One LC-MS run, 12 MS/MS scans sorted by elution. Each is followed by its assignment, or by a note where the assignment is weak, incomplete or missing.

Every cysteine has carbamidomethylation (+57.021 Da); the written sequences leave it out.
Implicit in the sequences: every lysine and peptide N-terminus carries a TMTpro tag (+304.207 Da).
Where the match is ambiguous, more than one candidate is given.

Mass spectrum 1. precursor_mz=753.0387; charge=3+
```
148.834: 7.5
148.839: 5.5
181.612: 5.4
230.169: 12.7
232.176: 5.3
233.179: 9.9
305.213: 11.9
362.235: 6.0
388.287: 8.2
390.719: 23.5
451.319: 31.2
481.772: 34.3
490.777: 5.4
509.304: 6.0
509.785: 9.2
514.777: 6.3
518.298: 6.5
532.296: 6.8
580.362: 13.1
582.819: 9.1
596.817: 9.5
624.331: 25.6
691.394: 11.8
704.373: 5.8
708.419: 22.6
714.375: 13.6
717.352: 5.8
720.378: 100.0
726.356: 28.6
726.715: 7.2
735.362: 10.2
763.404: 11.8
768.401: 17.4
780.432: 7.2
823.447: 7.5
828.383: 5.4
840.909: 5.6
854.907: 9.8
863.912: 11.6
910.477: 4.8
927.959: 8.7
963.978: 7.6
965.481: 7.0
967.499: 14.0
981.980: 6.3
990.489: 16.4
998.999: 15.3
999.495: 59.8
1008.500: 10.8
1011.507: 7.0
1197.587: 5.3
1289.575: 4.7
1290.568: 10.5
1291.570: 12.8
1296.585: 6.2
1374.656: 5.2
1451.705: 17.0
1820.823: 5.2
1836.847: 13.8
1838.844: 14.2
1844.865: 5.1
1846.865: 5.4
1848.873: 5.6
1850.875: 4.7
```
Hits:
1. GFDRLS[Phospho]TEGSDQEK [high, 95%]
Explained peaks: {"451.319": "y(1) +K", "580.362": "y(2) +E", "708.419": "y(3) +Q", "823.447": "y(4) +D", "910.477": "y(5) +S", "967.499": "y(6) +G", "1197.587": "y(8) +TE", "362.235": "b(1) +G", "509.304": "b(2) +F", "624.331": "b(3) +D", "780.432": "b(4) +R", "390.719": "b(4)(2+)", "691.394": "y(3)-NH3", "768.401": "y(11)-H3PO4(2+)", "763.404": "b(4)-NH3", "481.772": "b(6)-H3PO4(2+)", "532.296": "b(7)-H3PO4(2+)", "596.817": "b(8)-H3PO4(2+)", "1451.705": "b(11)-H3PO4", "726.356": "b(11)-H3PO4(2+)", "854.907": "b(13)-H3PO4(2+)", "720.378": "parent-H3PO4(3+)", "305.213": "tag ion"}

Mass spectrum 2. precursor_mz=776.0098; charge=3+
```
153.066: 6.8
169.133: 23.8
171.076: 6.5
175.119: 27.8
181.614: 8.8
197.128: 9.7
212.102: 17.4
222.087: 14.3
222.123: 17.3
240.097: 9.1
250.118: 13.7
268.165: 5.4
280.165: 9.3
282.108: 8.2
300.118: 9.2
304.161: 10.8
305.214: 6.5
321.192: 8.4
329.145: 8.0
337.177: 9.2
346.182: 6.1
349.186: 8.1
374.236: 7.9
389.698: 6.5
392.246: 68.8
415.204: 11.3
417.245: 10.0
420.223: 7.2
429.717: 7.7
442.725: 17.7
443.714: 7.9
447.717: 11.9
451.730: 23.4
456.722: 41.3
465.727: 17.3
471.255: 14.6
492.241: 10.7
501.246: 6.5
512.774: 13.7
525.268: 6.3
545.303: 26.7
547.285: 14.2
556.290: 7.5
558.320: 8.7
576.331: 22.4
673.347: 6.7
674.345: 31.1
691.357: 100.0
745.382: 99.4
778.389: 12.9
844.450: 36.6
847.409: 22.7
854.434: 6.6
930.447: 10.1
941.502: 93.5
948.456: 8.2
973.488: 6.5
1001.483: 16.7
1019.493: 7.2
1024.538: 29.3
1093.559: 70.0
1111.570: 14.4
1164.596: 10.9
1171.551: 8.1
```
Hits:
1. SPSDSS[Phospho]TAST[Phospho]PVAEQIER [moderate, 75%]
2. SPSDSST[Phospho]AST[Phospho]PVAEQIER [very low, 20%]
Explained peaks under the best match: {"175.119": "y(1) +R", "304.161": "y(2) +E", "417.245": "y(3) +I", "545.303": "y(4) +Q", "674.345": "y(5) +E", "745.382": "y(6) +A", "844.450": "y(7) +V", "941.502": "y(8) +P", "471.255": "y(8)(2+)", "392.246": "b(1) +S", "576.331": "b(3) +PS", "691.357": "b(4) +D", "778.389": "b(5) +S", "1024.538": "y(9)-H3PO4", "512.774": "y(9)-H3PO4(2+)", "1111.570": "y(10)-H3PO4", "556.290": "y(10)-H3PO4(2+)", "558.320": "b(3)-H2O", "673.347": "b(4)-H2O", "847.409": "b(6)-H3PO4", "948.456": "b(7)-H3PO4", "1019.493": "b(8)-H3PO4", "169.133": "PV-CO internal", "197.128": "PV internal", "268.165": "PVA internal", "282.108": "PSD-H2O internal", "300.118": "PSD internal", "329.145": "AEQ internal", "525.268": "PVAEQ internal", "305.214": "tag ion"}

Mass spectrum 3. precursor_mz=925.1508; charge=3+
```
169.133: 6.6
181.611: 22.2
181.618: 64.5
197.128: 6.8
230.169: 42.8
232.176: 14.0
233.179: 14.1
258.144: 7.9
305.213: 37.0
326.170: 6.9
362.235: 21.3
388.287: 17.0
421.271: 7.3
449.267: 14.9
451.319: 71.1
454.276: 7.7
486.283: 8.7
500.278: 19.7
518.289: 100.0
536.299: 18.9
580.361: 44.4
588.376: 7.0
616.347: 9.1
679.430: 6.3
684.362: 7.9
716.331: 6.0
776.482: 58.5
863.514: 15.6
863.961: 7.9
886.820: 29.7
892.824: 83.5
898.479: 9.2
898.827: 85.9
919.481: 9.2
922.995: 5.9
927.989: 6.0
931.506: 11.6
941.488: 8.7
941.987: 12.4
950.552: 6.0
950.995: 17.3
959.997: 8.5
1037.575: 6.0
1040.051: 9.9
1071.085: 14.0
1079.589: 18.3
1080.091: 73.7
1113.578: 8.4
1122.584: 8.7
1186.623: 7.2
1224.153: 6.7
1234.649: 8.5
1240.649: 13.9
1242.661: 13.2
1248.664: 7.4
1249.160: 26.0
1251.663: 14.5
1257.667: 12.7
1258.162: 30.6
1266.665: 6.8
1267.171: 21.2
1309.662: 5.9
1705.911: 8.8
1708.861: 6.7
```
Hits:
1. GSS[Phospho]PSIRPIQGSQGSSSPVEK [low, 60%]
2. GSSPS[Phospho]IRPIQGSQGSSSPVEK [very low, 35%]
Explained peaks under the best match: {"451.319": "y(1) +K", "580.361": "y(2) +E", "679.430": "y(3) +V", "776.482": "y(4) +P", "863.514": "y(5) +S", "950.552": "y(6) +S", "1037.575": "y(7) +S", "1079.589": "y(18)(2+)", "362.235": "b(1) +G", "449.267": "b(2) +S", "1071.085": "y(18)-NH3(2+)", "518.289": "b(3)-H3PO4", "486.283": "b(7)-H3PO4(2+)", "421.271": "a(2)", "919.481": "parent-NH3(3+)", "326.170": "PVE internal", "454.276": "PSIR internal", "305.213": "tag ion"}

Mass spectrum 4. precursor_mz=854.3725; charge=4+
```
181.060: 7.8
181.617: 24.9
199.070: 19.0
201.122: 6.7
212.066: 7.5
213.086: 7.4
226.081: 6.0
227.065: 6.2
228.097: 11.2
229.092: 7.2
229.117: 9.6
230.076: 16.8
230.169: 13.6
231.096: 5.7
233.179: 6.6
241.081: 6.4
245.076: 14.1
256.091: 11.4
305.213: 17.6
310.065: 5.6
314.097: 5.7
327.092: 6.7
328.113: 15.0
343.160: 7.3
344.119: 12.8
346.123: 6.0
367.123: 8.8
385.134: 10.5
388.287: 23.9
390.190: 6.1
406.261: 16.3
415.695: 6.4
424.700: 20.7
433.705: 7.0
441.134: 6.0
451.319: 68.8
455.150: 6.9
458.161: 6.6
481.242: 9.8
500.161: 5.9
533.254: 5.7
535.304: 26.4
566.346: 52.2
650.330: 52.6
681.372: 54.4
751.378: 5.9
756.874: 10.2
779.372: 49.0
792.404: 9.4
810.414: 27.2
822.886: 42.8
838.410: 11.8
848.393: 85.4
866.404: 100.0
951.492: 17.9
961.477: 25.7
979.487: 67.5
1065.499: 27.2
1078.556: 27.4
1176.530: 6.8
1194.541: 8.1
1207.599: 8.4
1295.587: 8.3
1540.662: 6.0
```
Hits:
1. TEDESLVENNDNIDETEGS[Phospho]EEDDK [very high, 98%]
Explained peaks: {"451.319": "y(1) +K", "566.346": "y(2) +D", "681.372": "y(3) +D", "810.414": "y(4) +E", "406.261": "b(1) +T", "535.304": "b(2) +E", "650.330": "b(3) +D", "779.372": "b(4) +E", "866.404": "b(5) +S", "979.487": "b(6) +L", "1078.556": "b(7) +V", "1207.599": "b(8) +E", "792.404": "y(4)-H2O", "1065.499": "y(7)-H3PO4", "533.254": "y(7)-H3PO4(2+)", "1194.541": "y(8)-H3PO4", "1295.587": "y(9)-H3PO4", "848.393": "b(5)-H2O", "961.477": "b(6)-H2O", "751.378": "a(4)", "838.410": "a(5)", "951.492": "a(6)", "201.122": "SL internal", "213.086": "ET-H2O internal", "227.065": "ED-H2O internal", "229.092": "NN internal", "229.117": "VE internal", "230.076": "ND internal", "231.096": "ET internal", "245.076": "ED internal", "328.113": "DET-H2O internal", "343.160": "VEN internal", "344.119": "NND internal", "346.123": "DET internal", "458.161": "NNDN internal", "305.213": "tag ion"}

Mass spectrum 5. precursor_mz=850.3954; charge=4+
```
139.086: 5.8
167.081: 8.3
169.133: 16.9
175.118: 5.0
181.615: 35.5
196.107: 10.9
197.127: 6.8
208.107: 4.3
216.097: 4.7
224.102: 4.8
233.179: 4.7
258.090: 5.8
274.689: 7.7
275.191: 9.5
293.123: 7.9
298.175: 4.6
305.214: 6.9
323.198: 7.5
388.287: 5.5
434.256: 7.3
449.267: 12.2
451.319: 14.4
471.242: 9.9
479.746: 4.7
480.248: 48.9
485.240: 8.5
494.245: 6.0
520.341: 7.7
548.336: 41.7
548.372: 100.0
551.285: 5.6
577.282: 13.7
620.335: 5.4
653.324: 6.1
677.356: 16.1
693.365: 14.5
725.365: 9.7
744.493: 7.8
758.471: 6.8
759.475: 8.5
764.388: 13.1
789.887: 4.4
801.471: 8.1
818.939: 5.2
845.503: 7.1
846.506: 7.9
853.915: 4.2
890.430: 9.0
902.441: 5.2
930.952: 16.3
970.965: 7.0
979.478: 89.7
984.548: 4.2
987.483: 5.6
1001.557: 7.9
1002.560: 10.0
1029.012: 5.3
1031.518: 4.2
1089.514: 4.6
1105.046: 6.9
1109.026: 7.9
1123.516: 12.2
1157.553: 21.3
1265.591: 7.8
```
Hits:
1. EWGSGS[Phospho]PPCVPGPQEGLRPMSDSVGGAFR [very high, 98%]
Explained peaks: {"175.118": "y(1) +R", "693.365": "y(7)", "1123.516": "y(11)", "725.365": "y(14)(2+) +GLR", "789.887": "y(15)(2+) +E", "853.915": "y(16)(2+) +Q", "902.441": "y(17)(2+) +P", "930.952": "y(18)(2+) +G", "979.478": "y(19)(2+) +P", "653.324": "y(19)(3+)", "1029.012": "y(20)(2+) +V", "1109.026": "y(21)(2+) +C", "1157.553": "y(22)(2+) +P", "434.256": "b(1) +E", "620.335": "b(2) +W", "677.356": "b(3) +G", "764.388": "b(4) +S", "970.965": "y(19)-NH3(2+)", "890.430": "b(6)-H3PO4", "987.483": "b(7)-H3PO4", "305.214": "tag ion"}

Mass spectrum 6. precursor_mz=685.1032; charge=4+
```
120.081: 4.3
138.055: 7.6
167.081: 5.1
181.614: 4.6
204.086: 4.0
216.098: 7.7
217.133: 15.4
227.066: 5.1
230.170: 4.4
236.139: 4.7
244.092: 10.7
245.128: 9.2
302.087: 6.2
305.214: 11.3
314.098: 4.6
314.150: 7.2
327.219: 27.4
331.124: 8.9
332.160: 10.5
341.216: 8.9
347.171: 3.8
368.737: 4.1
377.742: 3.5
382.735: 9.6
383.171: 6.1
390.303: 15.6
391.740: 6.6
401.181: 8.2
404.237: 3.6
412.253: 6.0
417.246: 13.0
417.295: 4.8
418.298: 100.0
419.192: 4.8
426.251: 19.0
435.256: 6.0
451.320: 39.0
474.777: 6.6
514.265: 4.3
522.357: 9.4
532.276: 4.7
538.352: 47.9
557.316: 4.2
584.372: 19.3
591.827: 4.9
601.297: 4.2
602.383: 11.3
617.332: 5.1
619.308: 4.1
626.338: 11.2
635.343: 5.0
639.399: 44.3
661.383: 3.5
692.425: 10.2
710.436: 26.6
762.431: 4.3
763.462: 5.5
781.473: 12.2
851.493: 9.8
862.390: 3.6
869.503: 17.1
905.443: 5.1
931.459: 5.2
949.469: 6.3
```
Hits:
1. LPS[Phospho]PTSPFSSLSQDQAATSK [moderate, 70%]
2. LPSPT[Phospho]SPFSSLSQDQAATSK [very low, 10%]
3. LPSPTS[Phospho]PFSSLSQDQAATSK [very low, 5%]
Explained peaks under the best match: {"451.320": "y(1) +K", "538.352": "y(2) +S", "639.399": "y(3) +T", "710.436": "y(4) +A", "781.473": "y(5) +A", "418.298": "b(1) +L", "692.425": "y(4)-H2O", "763.462": "y(5)-H2O", "584.372": "b(3)-H3PO4", "869.503": "b(6)-H3PO4", "949.469": "b(6)-H2O", "390.303": "a(1)", "216.098": "SQ internal", "217.133": "PF-CO internal", "244.092": "QD internal", "245.128": "PF internal", "314.150": "SPF-H2O internal", "331.124": "SQD internal", "332.160": "SPF internal", "419.192": "SPFS internal", "532.276": "PFSSL internal", "619.308": "PFSSLS internal", "120.081": "F immonium", "305.214": "tag ion"}

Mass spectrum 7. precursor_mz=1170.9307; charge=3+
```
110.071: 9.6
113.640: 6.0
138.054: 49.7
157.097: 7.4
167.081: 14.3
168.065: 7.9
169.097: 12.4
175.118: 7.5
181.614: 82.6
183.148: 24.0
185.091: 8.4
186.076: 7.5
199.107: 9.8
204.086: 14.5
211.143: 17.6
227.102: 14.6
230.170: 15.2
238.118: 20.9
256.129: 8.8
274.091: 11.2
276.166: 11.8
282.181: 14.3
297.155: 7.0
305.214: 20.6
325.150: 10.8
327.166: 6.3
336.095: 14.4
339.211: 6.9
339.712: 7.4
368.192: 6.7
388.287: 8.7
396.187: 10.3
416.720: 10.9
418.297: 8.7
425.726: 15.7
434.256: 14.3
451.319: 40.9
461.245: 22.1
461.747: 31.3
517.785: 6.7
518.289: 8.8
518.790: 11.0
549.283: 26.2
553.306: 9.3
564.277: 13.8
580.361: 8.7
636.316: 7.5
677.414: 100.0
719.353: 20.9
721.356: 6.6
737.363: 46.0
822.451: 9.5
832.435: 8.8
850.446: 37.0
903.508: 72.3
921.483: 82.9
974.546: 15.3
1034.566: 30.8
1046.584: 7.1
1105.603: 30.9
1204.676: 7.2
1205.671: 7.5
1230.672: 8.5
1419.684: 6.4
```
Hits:
1. EDSTLALAVGSES[Phospho]PLATPASPSAAPEPEK [very low, 35%]
2. EDSTLALAVGSESPLATPAS[Phospho]PSAAPEPEK [very low, 30%]
3. EDSTLALAVGSESPLAT[Phospho]PASPSAAPEPEK [very low, 15%]
4. EDSTLALAVGS[Phospho]ESPLATPASPSAAPEPEK [very low, 15%]
Explained peaks under the best match: {"451.319": "y(1) +K", "580.361": "y(2) +E", "677.414": "y(3) +P", "339.211": "y(3)(2+)", "903.508": "y(5) +PE", "974.546": "y(6) +A", "434.256": "b(1) +E", "549.283": "b(2) +D", "636.316": "b(3) +S", "737.363": "b(4) +T", "850.446": "b(5) +L", "921.483": "b(6) +A", "1034.566": "b(7) +L", "1105.603": "b(8) +A", "1204.676": "b(9) +V", "719.353": "b(4)-H2O", "832.435": "b(5)-H2O", "822.451": "a(5)", "157.097": "VG internal", "167.081": "SP-H2O internal", "169.097": "PA internal", "183.148": "PL-CO internal", "185.091": "SP internal", "199.107": "TP internal", "211.143": "PL internal", "227.102": "PE internal", "238.118": "PAS-H2O internal", "256.129": "PAS internal", "282.181": "PLA internal", "327.166": "PSAA internal", "305.214": "tag ion", "1205.671": "b(9) iso1"}

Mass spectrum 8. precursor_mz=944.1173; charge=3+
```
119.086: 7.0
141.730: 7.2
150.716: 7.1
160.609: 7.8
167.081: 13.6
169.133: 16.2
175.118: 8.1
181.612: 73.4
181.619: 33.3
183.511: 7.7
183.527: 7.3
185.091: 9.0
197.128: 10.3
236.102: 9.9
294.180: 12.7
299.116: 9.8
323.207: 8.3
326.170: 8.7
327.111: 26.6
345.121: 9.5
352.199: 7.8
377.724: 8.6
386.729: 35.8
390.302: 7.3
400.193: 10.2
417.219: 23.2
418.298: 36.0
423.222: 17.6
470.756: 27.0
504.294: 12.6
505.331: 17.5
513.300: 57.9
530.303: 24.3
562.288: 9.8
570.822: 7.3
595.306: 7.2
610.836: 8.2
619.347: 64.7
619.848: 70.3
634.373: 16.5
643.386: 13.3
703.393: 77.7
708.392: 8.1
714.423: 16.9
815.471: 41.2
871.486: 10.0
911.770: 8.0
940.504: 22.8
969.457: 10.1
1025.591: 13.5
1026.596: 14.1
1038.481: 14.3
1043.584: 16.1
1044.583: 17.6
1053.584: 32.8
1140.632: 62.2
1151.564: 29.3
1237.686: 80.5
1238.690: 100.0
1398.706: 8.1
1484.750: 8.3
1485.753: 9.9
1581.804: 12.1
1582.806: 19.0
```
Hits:
1. LSES[Phospho]PAS[Phospho]LPSCPPVETALINQR [very high, 99%]
Explained peaks: {"175.118": "y(1) +R", "417.219": "y(3) +NQ", "530.303": "y(4) +I", "643.386": "y(5) +L", "714.423": "y(6) +A", "815.471": "y(7) +T", "1043.584": "y(9) +VE", "1140.632": "y(10) +P", "570.822": "y(10)(2+)", "1237.686": "y(11) +P", "619.347": "y(11)(2+)", "1484.750": "y(13) +SC", "1581.804": "y(14) +P", "418.298": "b(1) +L", "505.331": "b(2) +S", "634.373": "b(3) +E", "969.457": "b(6) +S[Phospho]PA", "400.193": "y(3)-NH3", "610.836": "y(11)-NH3(2+)", "703.393": "b(4)-H3PO4", "871.486": "b(6)-H3PO4", "1038.481": "b(7)-H3PO4", "1151.564": "b(8)-H3PO4", "390.302": "a(1)", "167.081": "PS-H2O internal", "169.133": "PV-CO internal", "185.091": "PS internal", "197.128": "PV internal", "294.180": "PPV internal", "326.170": "PVE internal", "327.111": "PSC-H2O internal", "345.121": "PSC internal", "423.222": "PPVE internal", "595.306": "PPVETA internal", "619.848": "y(11)(2+) iso1", "1044.583": "y(9) iso1", "1238.690": "y(11) iso1", "1485.753": "y(13) iso1", "1582.806": "y(14) iso1"}

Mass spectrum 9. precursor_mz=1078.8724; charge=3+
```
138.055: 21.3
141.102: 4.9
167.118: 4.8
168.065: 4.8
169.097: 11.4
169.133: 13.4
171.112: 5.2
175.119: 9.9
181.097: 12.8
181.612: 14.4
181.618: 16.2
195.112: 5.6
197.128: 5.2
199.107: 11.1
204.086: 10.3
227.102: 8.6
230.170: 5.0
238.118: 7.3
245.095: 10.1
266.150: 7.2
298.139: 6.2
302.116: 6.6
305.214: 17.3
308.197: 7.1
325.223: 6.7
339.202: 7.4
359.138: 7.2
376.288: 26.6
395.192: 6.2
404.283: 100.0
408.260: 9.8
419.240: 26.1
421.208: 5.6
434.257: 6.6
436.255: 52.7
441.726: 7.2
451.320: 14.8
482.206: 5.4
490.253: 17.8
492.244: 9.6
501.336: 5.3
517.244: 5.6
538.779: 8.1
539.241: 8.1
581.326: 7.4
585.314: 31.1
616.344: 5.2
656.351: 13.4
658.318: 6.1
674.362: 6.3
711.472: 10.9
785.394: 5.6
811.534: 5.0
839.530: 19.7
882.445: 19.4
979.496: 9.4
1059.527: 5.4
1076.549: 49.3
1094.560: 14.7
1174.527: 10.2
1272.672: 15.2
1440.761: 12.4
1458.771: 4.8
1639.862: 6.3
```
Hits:
1. VPPLQPM[Oxidation]GPTCPTPAPVPPPEAPS[Phospho]PFR [very high, 99%]
Explained peaks: {"175.119": "y(1) +R", "419.240": "y(3) +PF", "539.241": "y(9)(2+)", "1174.527": "y(10) +P", "404.283": "b(1) +V", "501.336": "b(2) +P", "711.472": "b(4) +PL", "839.530": "b(5) +Q", "585.314": "y(5)-H3PO4", "656.351": "y(6)-H3PO4", "785.394": "y(7)-H3PO4", "882.445": "y(8)-H3PO4", "441.726": "y(8)-H3PO4(2+)", "482.206": "y(8)-NH3(2+)", "979.496": "y(9)-H3PO4", "490.253": "y(9)-H3PO4(2+)", "1076.549": "y(10)-H3PO4", "538.779": "y(10)-H3PO4(2+)", "1272.672": "y(12)-H3PO4", "1440.761": "y(14)-H3PO4", "376.288": "a(1)", "811.534": "a(5)", "141.102": "PA-CO internal", "167.118": "PP-CO internal", "169.097": "PA internal", "169.133": "PV-CO internal", "171.112": "PT-CO internal", "181.097": "PT-H2O internal", "195.112": "PP internal", "197.128": "PV internal", "199.107": "PT internal", "227.102": "PE internal", "245.095": "PM[Oxidation] internal", "266.150": "PAP internal", "298.139": "PEA internal", "302.116": "PM[Oxidation]G internal", "308.197": "PPL internal", "339.202": "PLQ internal", "359.138": "PTC internal", "395.192": "PPEA internal", "421.208": "PPPE internal", "436.255": "PPLQ internal", "492.244": "PPPEA internal", "305.214": "tag ion"}

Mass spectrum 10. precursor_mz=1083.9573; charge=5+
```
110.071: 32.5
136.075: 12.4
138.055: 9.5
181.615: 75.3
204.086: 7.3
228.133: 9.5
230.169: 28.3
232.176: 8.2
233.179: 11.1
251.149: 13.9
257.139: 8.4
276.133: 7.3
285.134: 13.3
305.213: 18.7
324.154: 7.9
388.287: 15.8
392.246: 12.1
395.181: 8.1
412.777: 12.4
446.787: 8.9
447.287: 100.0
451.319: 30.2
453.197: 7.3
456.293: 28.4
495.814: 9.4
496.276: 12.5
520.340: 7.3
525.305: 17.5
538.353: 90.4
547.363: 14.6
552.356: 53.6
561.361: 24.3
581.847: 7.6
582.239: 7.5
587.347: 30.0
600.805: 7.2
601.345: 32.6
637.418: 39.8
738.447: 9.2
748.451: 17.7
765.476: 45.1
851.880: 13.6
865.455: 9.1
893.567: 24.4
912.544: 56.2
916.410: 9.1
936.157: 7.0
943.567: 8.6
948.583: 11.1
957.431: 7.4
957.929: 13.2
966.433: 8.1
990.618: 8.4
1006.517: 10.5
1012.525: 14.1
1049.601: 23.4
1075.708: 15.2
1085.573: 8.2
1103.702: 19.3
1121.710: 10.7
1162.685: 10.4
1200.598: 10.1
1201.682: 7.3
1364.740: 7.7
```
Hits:
1. SKS[Phospho]PLPPEEEAKDEEEDQTLVNLDTYTSDLHFQVSK [high, 90%]
Explained peaks: {"451.319": "y(1) +K", "538.353": "y(2) +S", "637.418": "y(3) +V", "765.476": "y(4) +Q", "912.544": "y(5) +F", "1049.601": "y(6) +H", "525.305": "y(6)(2+)", "1162.685": "y(7) +L", "581.847": "y(7)(2+)", "1364.740": "y(9) +SD", "865.455": "y(12)(2+) +TYT", "392.246": "b(1) +S", "412.777": "b(2)(2+) +K", "496.276": "b(3)(2+) +S[Phospho]", "1201.682": "b(5) +PL", "601.345": "b(5)(2+)", "520.340": "y(2)-H2O", "748.451": "y(4)-NH3", "893.567": "b(3)-H3PO4", "447.287": "b(3)-H3PO4(2+)", "990.618": "b(4)-H3PO4", "495.814": "b(4)-H3PO4(2+)", "1103.702": "b(5)-H3PO4", "552.356": "b(5)-H3PO4(2+)", "228.133": "NL internal", "251.149": "LH internal", "257.139": "HF-CO internal", "276.133": "FQ internal", "285.134": "HF internal", "324.154": "PPE internal", "453.197": "PPEE internal", "582.239": "PPEEE internal", "110.071": "H immonium", "136.075": "Y immonium", "305.213": "tag ion"}

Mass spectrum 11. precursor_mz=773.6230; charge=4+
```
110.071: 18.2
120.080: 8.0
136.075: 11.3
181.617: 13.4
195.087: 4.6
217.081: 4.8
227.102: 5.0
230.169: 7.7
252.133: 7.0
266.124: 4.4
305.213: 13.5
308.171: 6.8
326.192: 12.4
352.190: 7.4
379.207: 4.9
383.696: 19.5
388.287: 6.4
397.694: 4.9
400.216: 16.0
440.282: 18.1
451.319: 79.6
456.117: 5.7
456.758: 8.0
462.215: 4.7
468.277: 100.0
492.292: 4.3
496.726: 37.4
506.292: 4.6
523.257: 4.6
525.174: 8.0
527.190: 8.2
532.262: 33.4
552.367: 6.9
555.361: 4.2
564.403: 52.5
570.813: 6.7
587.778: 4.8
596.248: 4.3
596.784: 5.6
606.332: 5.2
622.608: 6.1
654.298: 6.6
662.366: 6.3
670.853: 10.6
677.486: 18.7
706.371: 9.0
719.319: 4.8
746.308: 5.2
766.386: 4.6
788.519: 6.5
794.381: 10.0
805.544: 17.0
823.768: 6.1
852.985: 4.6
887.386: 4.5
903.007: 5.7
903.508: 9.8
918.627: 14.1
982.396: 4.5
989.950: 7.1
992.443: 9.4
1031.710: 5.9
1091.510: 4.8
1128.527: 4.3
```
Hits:
1. YPS[Phospho]CES[Phospho]VTDEYAGHLIQILK [moderate, 75%]
2. YPS[Phospho]CESVT[Phospho]DEYAGHLIQILK [very low, 5%]
3. YPS[Phospho]CESVTDEY[Phospho]AGHLIQILK [very low, 5%]
Explained peaks under the best match: {"451.319": "y(1) +K", "564.403": "y(2) +L", "677.486": "y(3) +I", "805.544": "y(4) +Q", "918.627": "y(5) +I", "1031.710": "y(6) +L", "903.007": "y(13)(2+)", "468.277": "b(1) +Y", "788.519": "y(4)-NH3", "794.381": "b(4)-H3PO4", "440.282": "a(1)", "195.087": "GH internal", "217.081": "TD internal", "266.124": "AGH internal", "308.171": "GHL internal", "379.207": "AGHL internal", "492.292": "HLIQ internal", "110.071": "H immonium", "136.075": "Y immonium", "305.213": "tag ion", "903.508": "y(13)(2+) iso1"}

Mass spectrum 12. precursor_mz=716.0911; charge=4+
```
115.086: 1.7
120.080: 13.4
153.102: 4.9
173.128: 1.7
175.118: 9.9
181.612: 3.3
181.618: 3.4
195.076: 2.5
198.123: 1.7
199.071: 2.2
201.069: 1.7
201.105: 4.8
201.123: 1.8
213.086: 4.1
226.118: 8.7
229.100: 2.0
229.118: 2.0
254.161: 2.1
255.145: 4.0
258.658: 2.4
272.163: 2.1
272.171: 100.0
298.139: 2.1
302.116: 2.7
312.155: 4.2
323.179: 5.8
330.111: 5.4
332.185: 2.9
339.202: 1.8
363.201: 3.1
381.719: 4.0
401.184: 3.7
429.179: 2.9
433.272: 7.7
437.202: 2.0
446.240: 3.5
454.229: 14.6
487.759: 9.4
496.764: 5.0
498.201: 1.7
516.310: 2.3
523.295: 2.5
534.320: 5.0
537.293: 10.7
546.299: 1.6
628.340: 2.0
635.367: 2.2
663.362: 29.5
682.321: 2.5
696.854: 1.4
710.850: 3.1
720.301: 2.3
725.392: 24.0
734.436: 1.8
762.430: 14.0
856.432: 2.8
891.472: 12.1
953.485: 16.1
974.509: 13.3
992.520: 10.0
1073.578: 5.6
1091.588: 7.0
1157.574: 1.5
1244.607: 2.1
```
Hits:
1. QTEVETVMS[Phospho]EVSGFPMPQLDPR [high, 95%]
Explained peaks: {"175.118": "y(1) +R", "272.171": "y(2) +P", "628.340": "y(5) +QLD", "725.392": "y(6) +P", "363.201": "y(6)(2+)", "856.432": "y(7) +M", "953.485": "y(8) +P", "1157.574": "y(10) +GF", "1244.607": "y(11) +S", "433.272": "b(1) +Q", "534.320": "b(2) +T", "663.362": "b(3) +E", "762.430": "b(4) +V", "891.472": "b(5) +E", "992.520": "b(6) +T", "1091.588": "b(7) +V", "254.161": "y(2)-H2O", "255.145": "y(2)-NH3", "516.310": "b(2)-H2O", "974.509": "b(6)-H2O", "1073.578": "b(7)-H2O", "635.367": "a(3)", "734.436": "a(4)", "173.128": "TV-CO internal", "198.123": "PQ-CO internal", "201.105": "PM-CO internal", "201.123": "TV internal", "213.086": "DP internal", "226.118": "PQ internal", "229.100": "PM internal", "229.118": "EV internal", "339.202": "PQL internal", "454.229": "PQLD internal", "682.321": "PMPQLD internal", "120.080": "F immonium"}

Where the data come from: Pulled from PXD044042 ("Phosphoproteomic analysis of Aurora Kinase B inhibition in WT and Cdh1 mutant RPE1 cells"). Sample origin: Homo sapiens. Urea lysis, reduction/alkylation, LysC/trypsin digestion, TMT16 labelling, pooling, Fe-NTA phosphopeptide enrichment, StageTip desalting; hrMS2 on Orbitrap Eclipse (flow-through fractionated by basic reverse phase for RTS-SPS-MS3). Experimental condition: strain: RPE1; material: cells; tmt mix: wild type and Cdh1 mutant, barasertib and untreated. The digestion used trypsin. Instrument: Orbitrap Eclipse; fragmentation: HCD.